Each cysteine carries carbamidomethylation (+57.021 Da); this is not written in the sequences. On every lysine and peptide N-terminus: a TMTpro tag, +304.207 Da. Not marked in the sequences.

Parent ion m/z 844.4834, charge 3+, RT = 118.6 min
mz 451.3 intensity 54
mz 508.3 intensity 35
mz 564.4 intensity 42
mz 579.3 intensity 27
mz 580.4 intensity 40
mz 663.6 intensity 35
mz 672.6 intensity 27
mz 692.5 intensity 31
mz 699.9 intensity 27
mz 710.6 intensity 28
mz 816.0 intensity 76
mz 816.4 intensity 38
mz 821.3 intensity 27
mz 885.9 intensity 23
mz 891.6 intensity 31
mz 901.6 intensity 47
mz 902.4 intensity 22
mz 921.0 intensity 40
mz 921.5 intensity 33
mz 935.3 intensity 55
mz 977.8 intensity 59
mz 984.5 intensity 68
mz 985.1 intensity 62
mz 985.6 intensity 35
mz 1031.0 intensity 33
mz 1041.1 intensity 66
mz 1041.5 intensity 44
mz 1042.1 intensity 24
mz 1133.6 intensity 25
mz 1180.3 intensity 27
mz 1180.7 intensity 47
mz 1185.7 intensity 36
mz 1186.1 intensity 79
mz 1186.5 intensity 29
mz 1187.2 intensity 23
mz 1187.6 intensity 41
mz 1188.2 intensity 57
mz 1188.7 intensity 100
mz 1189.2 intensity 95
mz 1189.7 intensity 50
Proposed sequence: YGNFDILRDELEVVLK (strong)
Calculated monoisotopic mass: 2530.4292 Da
Error: -0.3 ppm
Bond coverage: 7 of 15
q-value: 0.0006
Protein match: Neprilysin (MME, F7H3Y6)
Residues: 104-119
Protein's organism: Macaca mulatta
Measured neutral mass: 2530.428 Da
Ions assigned: [(451.3, "y1"), (564.4, "y2"), (663.6, "y3"), (891.6, "y5"), (1133.6, "y7"), (816.0, "y11^2+"), (901.6, "b5"), (699.9, "b9^2+"), (821.3, "b11^2+"), (885.9, "b12^2+"), (935.3, "b13^2+"), (984.5, "b14^2+"), (1041.1, "b15^2+"), (902.4, "b5 isotope")]

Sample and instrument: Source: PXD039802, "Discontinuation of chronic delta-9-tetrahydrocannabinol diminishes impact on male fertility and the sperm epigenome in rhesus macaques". The sample comes from Macaca mulatta. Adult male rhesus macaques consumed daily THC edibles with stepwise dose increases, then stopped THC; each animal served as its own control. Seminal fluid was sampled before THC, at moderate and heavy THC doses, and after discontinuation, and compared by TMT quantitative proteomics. Sample conditions: run type: fraction series; material: seminal fluid; mixed conditions: pre-THC, moderate THC, heavy THC and post-discontinuation samples plus pooled reference. Protease used: trypsin. Analysis was carried out on Orbitrap Fusion. Low-resolution MS/MS; allow 0.5 m/z on fragment masses.